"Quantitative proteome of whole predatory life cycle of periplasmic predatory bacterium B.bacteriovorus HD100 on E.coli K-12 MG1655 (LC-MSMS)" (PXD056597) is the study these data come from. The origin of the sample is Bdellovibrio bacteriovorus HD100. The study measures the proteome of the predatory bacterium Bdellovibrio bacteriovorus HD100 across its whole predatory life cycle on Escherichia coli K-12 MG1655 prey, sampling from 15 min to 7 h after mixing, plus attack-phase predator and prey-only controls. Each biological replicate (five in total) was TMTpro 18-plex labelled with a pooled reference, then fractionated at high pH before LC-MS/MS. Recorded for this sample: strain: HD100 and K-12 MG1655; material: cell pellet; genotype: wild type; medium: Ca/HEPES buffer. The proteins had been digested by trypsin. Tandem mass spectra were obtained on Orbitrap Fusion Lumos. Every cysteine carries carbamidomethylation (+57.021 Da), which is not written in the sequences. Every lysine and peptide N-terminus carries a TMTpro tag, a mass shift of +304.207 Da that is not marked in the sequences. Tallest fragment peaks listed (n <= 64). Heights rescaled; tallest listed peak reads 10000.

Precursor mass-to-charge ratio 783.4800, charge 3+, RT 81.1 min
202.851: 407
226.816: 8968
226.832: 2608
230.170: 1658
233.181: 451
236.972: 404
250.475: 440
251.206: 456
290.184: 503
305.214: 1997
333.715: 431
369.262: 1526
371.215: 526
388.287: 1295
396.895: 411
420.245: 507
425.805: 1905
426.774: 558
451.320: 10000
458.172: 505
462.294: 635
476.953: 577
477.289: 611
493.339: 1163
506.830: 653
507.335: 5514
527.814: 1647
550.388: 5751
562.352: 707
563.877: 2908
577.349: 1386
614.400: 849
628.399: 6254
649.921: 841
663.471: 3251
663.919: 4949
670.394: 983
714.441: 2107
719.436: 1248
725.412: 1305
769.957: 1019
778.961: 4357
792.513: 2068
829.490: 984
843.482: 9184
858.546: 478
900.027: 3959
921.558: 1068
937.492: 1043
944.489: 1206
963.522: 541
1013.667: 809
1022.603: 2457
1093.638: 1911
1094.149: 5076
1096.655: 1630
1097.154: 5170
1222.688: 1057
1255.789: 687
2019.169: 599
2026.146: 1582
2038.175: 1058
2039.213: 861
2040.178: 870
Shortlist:
1) KLYIEATEELVK, high, 99%
Precursor mass error: -0.1 ppm; Matched intensity: 58%; Bonds covered: 11 of 11; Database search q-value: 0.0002; From protein: EcxA zinc-binding domain-containing protein (Bd3137, Q6MIL8); Observed mass: 2347.418 Da
Fragment annotation: 305.214 is tag ion | 369.262 is b1^2 | 425.805 is b2^2 | 451.320 is y1 | 507.335 is b3^2 | 550.388 is y2 | 563.877 is b4^2 | 628.399 is b5^2 | 663.471 is y3 | 663.919 is b6^2 | 714.441 is b7^2 | 769.957 is b8-18^2 | 778.961 is b8^2 | 792.513 is y4 | 843.482 is b9^2 | 900.027 is b10^2 | 921.558 is y5 | 1013.667 is b3 | 1022.603 is y6 | 1093.638 is y7 | 1222.688 is y8 | 1255.789 is b5